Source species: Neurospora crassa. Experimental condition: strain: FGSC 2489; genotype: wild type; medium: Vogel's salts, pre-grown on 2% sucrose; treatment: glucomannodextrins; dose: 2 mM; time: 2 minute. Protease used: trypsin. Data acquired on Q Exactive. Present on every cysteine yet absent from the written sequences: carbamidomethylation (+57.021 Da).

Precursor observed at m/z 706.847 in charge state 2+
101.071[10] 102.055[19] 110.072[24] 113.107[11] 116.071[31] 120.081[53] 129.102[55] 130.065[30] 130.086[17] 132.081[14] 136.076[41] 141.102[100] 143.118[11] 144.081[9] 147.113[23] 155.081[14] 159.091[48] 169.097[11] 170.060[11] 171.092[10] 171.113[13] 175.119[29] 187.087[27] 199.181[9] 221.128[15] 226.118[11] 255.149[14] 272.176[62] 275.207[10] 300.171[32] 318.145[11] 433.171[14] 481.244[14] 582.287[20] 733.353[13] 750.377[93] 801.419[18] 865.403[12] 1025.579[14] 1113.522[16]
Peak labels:
y1: 147.113
y4: 481.244
y5: 582.287
y7: 750.377
y8: 865.403
y10: 1113.522
b2: 300.171
y1-H2O: 129.102
y1-NH3: 130.086
y7-NH3: 733.353
a2: 272.176
internal PA-CO: 141.102
internal PA: 169.097
imm. F: 120.081
imm. Y: 136.076
imm. W: 159.091
Putative peptide: IWTFDPATNGYK
Match confidence: 98%
Formula: C67H93N15O19
Monoisotopic mass: 1411.6772 Da
Source protein: Protein transport protein sec13 (nup-20, Q7RZF5)
Residues: 192-203
Observed mass: 1411.679 Da